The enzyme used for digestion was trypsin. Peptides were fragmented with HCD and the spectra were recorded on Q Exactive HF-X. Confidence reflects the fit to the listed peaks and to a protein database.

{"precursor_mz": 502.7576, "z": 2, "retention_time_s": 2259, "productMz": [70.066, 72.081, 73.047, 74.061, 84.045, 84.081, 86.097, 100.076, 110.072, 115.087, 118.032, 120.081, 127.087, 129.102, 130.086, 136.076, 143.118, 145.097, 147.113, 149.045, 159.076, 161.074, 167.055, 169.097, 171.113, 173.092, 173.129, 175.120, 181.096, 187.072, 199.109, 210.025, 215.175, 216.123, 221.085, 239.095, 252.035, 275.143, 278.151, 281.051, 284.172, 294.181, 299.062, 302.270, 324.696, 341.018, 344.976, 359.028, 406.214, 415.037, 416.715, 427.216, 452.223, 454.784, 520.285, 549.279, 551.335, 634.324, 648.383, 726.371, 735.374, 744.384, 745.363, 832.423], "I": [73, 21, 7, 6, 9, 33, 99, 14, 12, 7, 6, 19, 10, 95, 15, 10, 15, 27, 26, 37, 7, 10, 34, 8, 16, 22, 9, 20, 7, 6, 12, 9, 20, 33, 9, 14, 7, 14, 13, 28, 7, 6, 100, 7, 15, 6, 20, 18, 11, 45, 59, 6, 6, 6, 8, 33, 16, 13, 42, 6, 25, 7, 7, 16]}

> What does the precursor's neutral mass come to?
The expression (m/z − 1.00728) × 2 evaluates to 1003.501 Da.

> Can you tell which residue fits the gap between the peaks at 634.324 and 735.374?
A gap of 101.050 fits threonine (T), residue mass 101.048.

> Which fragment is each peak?
ion	m/z
imm(L/I)	86.097
y1-H2O	129.102
imm(P)	70.066
y8^2+	416.715
imm(K-NH3)	84.081
a2	145.097
y1	147.113
y7	735.374
b2	173.092
y8	832.423
y1-NH3	130.086
y2	278.151
y6	634.324
y4	406.214
internal-PTLD	427.216
imm(T)	74.061

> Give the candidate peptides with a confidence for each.
ATPTLDGAMK
How sure: 99%